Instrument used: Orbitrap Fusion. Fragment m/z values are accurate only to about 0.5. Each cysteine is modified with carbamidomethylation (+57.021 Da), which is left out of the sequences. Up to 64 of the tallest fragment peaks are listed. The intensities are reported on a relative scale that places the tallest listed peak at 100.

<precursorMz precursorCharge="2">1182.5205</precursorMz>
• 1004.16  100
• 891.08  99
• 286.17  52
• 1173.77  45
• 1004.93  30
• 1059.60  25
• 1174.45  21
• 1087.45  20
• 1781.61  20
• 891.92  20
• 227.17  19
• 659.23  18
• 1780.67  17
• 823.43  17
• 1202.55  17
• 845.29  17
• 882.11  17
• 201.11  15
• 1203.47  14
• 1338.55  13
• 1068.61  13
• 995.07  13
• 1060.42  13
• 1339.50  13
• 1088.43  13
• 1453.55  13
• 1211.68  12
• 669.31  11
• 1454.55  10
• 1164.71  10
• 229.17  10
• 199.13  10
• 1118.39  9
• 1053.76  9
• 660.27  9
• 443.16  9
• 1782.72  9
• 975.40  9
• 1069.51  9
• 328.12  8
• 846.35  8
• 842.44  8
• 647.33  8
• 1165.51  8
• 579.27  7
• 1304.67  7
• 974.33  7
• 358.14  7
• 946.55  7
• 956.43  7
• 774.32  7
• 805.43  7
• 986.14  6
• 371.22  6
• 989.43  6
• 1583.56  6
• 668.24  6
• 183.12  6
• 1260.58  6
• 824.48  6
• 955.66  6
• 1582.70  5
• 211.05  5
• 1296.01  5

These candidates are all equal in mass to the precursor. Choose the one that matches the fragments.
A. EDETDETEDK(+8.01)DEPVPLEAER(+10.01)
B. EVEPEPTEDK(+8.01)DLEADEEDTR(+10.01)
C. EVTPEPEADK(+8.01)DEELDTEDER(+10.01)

B

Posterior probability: 99%
Assignments: 201.11: a2, 211.05: b2-H2O, 229.17: b2, 286.17: y2, 358.14: b3, 659.23: y5, 660.27: y5 13C, 774.32: y6, 842.44: y14^2, 845.29: y7, 846.35: y7 13C, 891.08: y15^2, 946.55: y16-H2O^2, 955.66: y16^2, 956.43: y8-H2O, 974.33: y8, 995.07: y17-H2O^2, 1004.16: y17^2, 1059.60: y18-H2O^2, 1068.61: y18^2, 1087.45: y9, 1088.43: y9 13C, 1173.77: prec-H2O^2, 1174.45: prec-NH3^2, 1202.55: y10, 1203.47: y10 13C, 1260.58: b11-NH3, 1338.55: y11, 1339.50: y11 13C, 1453.55: y12, 1454.55: y12 13C, 1582.70: y13, 1583.56: y13 13C, 1780.67: y15, 1781.61: y15 13C